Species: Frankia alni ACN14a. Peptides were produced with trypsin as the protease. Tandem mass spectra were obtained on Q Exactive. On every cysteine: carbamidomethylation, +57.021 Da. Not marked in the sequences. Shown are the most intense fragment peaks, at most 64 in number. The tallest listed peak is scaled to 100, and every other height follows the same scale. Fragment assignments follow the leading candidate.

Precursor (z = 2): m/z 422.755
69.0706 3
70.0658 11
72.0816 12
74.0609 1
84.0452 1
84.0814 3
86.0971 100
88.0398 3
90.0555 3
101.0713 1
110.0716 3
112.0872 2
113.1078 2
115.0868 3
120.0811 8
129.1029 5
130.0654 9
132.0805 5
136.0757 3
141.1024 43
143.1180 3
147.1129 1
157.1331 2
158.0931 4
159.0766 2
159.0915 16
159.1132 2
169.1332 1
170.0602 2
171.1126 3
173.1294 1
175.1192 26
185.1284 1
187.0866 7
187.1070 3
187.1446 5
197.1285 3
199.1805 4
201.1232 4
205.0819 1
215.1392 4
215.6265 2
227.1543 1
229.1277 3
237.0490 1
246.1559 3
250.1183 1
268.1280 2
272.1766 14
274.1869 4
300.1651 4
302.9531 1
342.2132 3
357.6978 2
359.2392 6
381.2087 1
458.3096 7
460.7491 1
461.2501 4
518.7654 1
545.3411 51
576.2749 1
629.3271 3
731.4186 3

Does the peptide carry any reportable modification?
No, nothing to report.

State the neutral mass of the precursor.
By the relation M = (m/z − 1.00728) × 2, M is 843.495 Da.

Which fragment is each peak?
175.1192 = y1 +R, 246.1559 = y2 +A, 359.2392 = y3 +I, 458.3096 = y4 +V, 545.3411 = y5 +S, 731.4186 = y6 +W, 158.0931 = y1-NH3, 229.1277 = y2-NH3, 342.2132 = y3-NH3, 357.6978 = y6-NH3(2+), 272.1766 = a2, 157.1331 = IA-CO internal, 159.1132 = SV-CO internal, 185.1284 = IA internal, 187.1070 = SV internal, 72.0816 = immonium V, 86.0971 = immonium L/I, 112.0872 = immonium R-NH3, 159.0915 = immonium W

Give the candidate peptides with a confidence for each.
IWSVIAR
Confidence in the match: near certain, 99%

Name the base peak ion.
The m/z 86.0971 peak is immonium L/I, meaning the immonium ion of leucine or isoleucine.

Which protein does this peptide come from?
D-isomer specific 2-hydroxyacid dehydrogenase (FRAAL1979, Q0RPA4), residues 281 to 287.

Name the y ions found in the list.
y1, y2, y3, y4, y5 and y6.

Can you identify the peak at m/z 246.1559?
The signal at m/z 246.1559 corresponds to y2, namely the last 2 residues (AR), charge 1+.